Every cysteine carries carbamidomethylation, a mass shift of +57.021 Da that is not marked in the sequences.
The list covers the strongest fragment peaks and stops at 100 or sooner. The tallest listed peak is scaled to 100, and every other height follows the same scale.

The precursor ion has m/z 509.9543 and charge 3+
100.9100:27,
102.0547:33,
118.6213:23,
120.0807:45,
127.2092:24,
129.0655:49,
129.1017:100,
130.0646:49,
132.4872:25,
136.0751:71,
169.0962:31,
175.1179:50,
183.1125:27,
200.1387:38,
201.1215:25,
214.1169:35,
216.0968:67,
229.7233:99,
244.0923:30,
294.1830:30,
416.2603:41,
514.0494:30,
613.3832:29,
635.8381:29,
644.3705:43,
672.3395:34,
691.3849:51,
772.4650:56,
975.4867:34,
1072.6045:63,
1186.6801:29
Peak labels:
  102.0547 E immonium
  175.1179 y(1)
  214.1169 b(2)
  416.2603 y(4)
  644.3705 y(6)
  772.4650 y(7)
  1072.6045 y(10)
Peptide: VNELNSVKEVALGR (0.90)
Elemental formula: C65H114N20O22
Monoisotopic mass: 1526.8417 Da
Precursor mass error: -0.4 ppm
Matched intensity: 24%
Backbone bonds with an ion: 6 of 13
Protein match: Aftiphilin (AFTPH, Q6ULP2)
Protein positions: 270-283
Taxon: Homo sapiens
Neutral mass: 1526.841 Da

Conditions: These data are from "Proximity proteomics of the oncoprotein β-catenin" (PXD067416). This one is from Homo sapiens. The sample: strain: HEK293T; material: cells, streptavidin pull-down of biotinylated proteins; treatment: biotin; dose: 500 µM biotin; time: 0.5 h biotin labelling; medium: DMEM with 10% fetal bovine serum. The protease here was trypsin. Instrument: LTQ Orbitrap Velos (fragmentation by HCD).